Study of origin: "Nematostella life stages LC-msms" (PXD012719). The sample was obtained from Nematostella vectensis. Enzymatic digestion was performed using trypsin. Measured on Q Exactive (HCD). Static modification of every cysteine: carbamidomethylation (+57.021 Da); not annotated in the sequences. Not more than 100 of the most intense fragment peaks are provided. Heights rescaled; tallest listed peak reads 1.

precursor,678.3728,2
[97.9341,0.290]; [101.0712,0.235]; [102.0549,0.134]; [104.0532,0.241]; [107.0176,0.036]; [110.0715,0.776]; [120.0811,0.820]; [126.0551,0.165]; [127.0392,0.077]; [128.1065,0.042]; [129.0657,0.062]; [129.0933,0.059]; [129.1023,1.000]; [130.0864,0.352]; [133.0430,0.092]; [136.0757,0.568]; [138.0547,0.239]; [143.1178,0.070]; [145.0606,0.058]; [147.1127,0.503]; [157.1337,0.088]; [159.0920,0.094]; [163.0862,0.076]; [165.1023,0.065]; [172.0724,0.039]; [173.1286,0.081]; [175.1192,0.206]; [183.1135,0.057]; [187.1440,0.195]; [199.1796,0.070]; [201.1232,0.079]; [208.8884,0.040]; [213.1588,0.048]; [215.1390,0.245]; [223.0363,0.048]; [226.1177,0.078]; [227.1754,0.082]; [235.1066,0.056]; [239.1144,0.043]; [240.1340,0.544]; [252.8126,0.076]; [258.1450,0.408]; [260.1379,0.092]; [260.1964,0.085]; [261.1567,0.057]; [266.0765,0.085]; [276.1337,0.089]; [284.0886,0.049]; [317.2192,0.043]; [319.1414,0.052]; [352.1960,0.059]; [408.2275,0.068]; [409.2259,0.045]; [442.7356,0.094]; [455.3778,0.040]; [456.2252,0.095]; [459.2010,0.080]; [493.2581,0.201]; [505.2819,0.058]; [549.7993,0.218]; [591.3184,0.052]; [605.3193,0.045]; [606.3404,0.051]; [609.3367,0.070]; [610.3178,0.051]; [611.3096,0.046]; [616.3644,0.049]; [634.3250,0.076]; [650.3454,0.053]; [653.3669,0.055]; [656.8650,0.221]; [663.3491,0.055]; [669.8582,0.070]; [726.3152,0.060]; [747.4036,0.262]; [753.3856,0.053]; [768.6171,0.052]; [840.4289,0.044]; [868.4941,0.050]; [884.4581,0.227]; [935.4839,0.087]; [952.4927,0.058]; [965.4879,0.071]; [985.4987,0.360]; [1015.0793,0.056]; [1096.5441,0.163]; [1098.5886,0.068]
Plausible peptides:
1. (+43.01)-TIITHIENMIK	good
Modified residues: carbamylation on the N-terminus
Elemental formula: C59H102N16O18S
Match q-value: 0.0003
Taxon: Nematostella vectensis
Precursor neutral mass: 1354.731 Da
Residues the ladder does not order: none
Matched peaks: y1-H2O 129.1023; immonium H 110.0715; b2-H2O 240.1340; y1 147.1127; b2 258.1450; y8 985.4987; y1-NH3 130.0864; y6 747.4036; internal-IT 215.1390; immonium M 104.0532; y7 884.4581; y9^2 549.7993; y8^2 493.2581; internal-IT-CO 187.1440; b9 1096.5441; immonium E 102.0549; y7^2 442.7356; y2 260.1964; internal-II 227.1754; y5 634.3250; b8 965.4879; b5 609.3367; precursor-NH3^2 669.8582; internal-II-CO 199.1796; y9 1098.5886; internal-ITH 352.1960; y4 505.2819; b1 145.0606; b5-H2O 591.3184; y10^2 606.3404; b10^2 605.3193; internal-TH 239.1144